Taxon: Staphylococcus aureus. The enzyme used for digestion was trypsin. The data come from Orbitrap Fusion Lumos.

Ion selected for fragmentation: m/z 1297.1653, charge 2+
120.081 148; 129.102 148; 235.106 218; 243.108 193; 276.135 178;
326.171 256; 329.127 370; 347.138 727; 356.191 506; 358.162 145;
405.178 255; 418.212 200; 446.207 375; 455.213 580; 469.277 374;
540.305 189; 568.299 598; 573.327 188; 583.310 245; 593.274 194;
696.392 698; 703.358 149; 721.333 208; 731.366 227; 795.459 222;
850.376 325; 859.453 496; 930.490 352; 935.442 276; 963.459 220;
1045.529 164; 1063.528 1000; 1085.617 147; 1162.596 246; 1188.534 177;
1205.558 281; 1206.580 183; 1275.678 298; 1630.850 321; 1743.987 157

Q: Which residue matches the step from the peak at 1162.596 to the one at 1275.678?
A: The interval measures 113.082 and matches leucine or isoleucine (L/I), residue mass 113.084.

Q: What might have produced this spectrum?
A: MSQVFQEINQIIVKPLDEIYAD
Confidence: 0.99

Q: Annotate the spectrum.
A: 120.081 is immonium F | 235.106 is internal YA | 243.108 is internal NQ | 276.135 is internal FQ | 326.171 is internal PLD | 329.127 is b3-H2O | 347.138 is b3 | 356.191 is internal INQ | 358.162 is internal LDE | 405.178 is internal FQE | 418.212 is a4 | 446.207 is b4 | 455.213 is internal PLDE | 469.277 is internal INQI | 568.299 is internal PLDEI | 593.274 is b5 | 721.333 is b6 | 850.376 is b7 | 935.442 is y8 | 963.459 is b8 | 1063.528 is y9 | 1162.596 is y10 | 1188.534 is b10-NH3 | 1205.558 is b10 | 1275.678 is y11

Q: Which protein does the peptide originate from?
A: UPF0342 protein SAV1845 (SAV1845, Q99T33), residues 93 to 114.

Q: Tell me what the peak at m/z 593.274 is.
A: The identity of the m/z 593.274 peak is b5: the first 5 residues (MSQVF), charge 1+.

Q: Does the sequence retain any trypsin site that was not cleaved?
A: The peptide contains none.

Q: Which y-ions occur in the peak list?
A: y8, y9, y10 and y11.